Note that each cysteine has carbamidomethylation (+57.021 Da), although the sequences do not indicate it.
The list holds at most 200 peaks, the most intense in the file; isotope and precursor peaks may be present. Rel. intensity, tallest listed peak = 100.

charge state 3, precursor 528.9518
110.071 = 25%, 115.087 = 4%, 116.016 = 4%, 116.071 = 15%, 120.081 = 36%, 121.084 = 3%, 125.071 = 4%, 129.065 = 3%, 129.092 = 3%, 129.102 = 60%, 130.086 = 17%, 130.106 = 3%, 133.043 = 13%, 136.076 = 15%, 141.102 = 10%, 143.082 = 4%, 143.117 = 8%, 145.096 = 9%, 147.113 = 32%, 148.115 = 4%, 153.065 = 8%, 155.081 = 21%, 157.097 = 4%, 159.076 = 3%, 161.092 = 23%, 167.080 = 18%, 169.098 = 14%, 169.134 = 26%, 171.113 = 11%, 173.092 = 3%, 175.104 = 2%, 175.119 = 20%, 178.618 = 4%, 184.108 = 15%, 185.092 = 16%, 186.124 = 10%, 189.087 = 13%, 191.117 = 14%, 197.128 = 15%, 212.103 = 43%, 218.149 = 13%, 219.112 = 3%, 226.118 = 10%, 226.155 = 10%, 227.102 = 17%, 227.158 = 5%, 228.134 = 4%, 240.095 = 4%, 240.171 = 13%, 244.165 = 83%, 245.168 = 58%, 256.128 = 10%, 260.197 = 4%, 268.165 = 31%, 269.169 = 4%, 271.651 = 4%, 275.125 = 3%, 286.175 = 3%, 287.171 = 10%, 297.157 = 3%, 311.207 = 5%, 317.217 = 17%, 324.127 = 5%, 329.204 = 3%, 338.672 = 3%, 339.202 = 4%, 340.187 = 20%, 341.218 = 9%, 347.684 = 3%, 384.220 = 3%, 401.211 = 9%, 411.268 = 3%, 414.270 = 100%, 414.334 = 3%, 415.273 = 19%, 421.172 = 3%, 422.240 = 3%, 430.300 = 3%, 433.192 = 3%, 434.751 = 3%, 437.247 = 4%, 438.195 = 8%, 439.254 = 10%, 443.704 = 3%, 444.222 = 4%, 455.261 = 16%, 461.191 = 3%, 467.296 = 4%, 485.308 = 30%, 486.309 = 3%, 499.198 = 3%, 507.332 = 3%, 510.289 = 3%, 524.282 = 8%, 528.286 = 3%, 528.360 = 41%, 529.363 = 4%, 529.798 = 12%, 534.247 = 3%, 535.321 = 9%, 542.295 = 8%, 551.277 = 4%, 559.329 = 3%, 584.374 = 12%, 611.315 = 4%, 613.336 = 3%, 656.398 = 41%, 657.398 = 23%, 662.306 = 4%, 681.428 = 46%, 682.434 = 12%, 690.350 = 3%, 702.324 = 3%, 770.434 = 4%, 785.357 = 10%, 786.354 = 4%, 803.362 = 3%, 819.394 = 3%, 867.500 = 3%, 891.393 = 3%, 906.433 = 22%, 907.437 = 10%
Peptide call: KGTPASCTTPVAPGIK (confidence 99%)
Modifications: only the fixed ones | Molecular formula: C68H117N19O22S | Monoisotopic mass: 1583.8341 Da | Precursor error: -0.4 ppm | Explained intensity: 38% | Cleavages seen: 13 of 15 | From protein: Formate dehydrogenase subunit alpha (HYPDE_35923, N0BEB5) | Observed mass: 1583.834 Da | Order not fixed by the main ion series: K1-G2
Explained peaks:
147.113,y1
260.197,y2
317.217,y3
414.270,y4
485.308,y5
584.374,y6
681.428,y7
341.218,y7^2
186.124,b2
287.171,b3
384.220,b4
455.261,b5
228.134,b5^2
542.295,b6
271.651,b6^2
702.324,b7
129.102,y1-H2O
130.086,y1-NH3
169.098,b2-NH3
437.247,b5-H2O
524.282,b6-H2O
785.357,b8-H2O
443.704,b9-H2O^2
226.118,internal APG
256.128,internal GTP
268.165,internal PVA
339.202,internal APGI
422.240,internal PVAPG
535.321,internal PVAPGI
133.043,immonium C(cam)
130.106,y1-H2O M+1
148.115,y1 M+1
269.169,internal PVA M+1
415.273,y4 M+1
486.309,y5 M+1
682.434,y7 M+1
786.354,b8-H2O M+1

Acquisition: The sample was sourced from Hyphomicrobium sp. MC8b. Sample conditions: strain: MC8b; material: cells; medium: mineral minimal medium; time: exponential phase; genome: PRJEB40967. Protein digestion was performed with trypsin. The measurements were made on Q Exactive HF.